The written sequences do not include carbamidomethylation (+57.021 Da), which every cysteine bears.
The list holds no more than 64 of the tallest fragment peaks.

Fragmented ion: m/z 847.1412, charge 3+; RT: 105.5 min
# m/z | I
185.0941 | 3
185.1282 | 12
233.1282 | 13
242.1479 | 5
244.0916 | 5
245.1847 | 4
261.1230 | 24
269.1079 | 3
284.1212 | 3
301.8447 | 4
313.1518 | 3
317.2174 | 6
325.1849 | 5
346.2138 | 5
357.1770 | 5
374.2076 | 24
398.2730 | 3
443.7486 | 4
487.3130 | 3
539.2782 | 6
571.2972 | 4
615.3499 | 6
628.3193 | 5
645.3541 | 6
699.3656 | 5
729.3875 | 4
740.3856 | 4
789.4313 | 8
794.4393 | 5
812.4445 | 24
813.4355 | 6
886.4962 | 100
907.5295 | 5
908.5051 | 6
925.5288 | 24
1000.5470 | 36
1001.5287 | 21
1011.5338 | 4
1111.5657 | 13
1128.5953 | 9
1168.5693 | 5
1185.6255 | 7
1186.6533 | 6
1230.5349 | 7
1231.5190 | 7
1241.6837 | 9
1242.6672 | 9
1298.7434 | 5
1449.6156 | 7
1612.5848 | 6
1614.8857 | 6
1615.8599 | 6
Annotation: 317.2174 y3, 789.4313 y8, 886.4962 y9, 443.7486 y9++, 1000.5470 y10, 1128.5953 y11, 1241.6837 y12, 1614.8857 y15, 185.1282 b2, 571.2972 b6, 699.3656 b7, 812.4445 b8, 925.5288 b9, 1298.7434 b12, 1111.5657 y11-NH3, 325.1849 b4-H2O, 794.4393 b8-H2O, 907.5295 b9-H2O, 908.5051 b9-NH3, 233.1282 int PY-CO, 242.1479 int QL, 244.0916 int DQ, 261.1230 int PY, 313.1518 int PNT, 357.1770 int IDQ, 374.2076 int IPY, 615.3499 int PYILQ, 729.3875 int PYILQN
Best candidate: LAASIDQLIPYILQNPNTSGIAVK, probability 90%
Formula: C115H191N29O35 | Monoisotopic mass: 2538.4057 Da | Precursor mass error: -1.6 ppm | Matched intensity: 73% | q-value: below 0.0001 | Protein: Mediator of RNA polymerase II transcription subunit 5 (MED5, A0A8S9A6U8) | Location: 241-264 | Species: Sordaria macrospora | Neutral mass: 2538.402 Da | Stretches of unproven order: L1-A2, A3-D6, P10-I12, N17-I21, A22-K24

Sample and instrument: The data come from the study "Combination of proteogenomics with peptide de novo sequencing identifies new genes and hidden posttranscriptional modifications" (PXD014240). Taxonomy: Sordaria macrospora. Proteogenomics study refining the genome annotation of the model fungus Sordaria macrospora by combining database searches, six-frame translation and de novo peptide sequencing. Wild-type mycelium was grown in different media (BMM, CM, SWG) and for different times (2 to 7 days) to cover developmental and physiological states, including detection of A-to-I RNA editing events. Sample conditions: strain: R19027 (wild type); genotype: wild type; genome: PRJNA391581; material: mycelium; time: 7 days; medium: BMM liquid medium; method: trypsin digestion, pH 8. For digestion, trypsin was used.